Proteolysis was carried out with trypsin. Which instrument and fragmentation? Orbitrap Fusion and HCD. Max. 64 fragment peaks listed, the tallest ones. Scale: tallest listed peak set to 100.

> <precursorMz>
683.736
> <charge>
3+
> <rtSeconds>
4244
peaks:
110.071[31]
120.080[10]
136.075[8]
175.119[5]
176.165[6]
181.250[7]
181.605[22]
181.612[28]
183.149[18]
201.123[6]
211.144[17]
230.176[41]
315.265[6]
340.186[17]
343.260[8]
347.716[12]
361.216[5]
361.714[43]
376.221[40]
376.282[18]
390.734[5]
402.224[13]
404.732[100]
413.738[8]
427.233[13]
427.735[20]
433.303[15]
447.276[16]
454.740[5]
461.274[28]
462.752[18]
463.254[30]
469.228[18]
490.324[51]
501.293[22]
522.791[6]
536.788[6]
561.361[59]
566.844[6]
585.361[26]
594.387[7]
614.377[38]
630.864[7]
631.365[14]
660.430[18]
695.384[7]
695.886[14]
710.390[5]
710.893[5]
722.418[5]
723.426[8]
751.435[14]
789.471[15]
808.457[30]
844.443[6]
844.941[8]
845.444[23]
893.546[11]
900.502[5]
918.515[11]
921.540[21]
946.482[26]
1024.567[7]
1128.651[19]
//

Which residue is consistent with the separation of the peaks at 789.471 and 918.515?
That is a gap of 129.044, so it matches glutamate (E) (residue mass 129.043).

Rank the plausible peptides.
(tmt)-GDVIHGLPLEEVAGGK(tmt)
Certainty: 99%

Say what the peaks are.
376.282: y1
433.303: y2
490.324: y3
561.361: y4
660.430: y5
789.471: y6
918.515: y7
1128.651: y9
402.224: b2
501.293: b3
614.377: b4
751.435: b5
376.221: b5++
808.457: b6
404.732: b6++
921.540: b7
461.274: b7++
630.864: b10++
695.384: b11++
900.502: y7-H2O
893.546: a7
183.149: LP-CO internal
211.144: LP internal
340.186: PLE internal
110.071: imm. H

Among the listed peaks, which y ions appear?
y1, y2, y3, y4, y5, y6, y7 and y9.

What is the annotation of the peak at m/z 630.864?
Identity of m/z 630.864: b10++ - the first 10 residues (GDVIHGLPLE), charge 2+.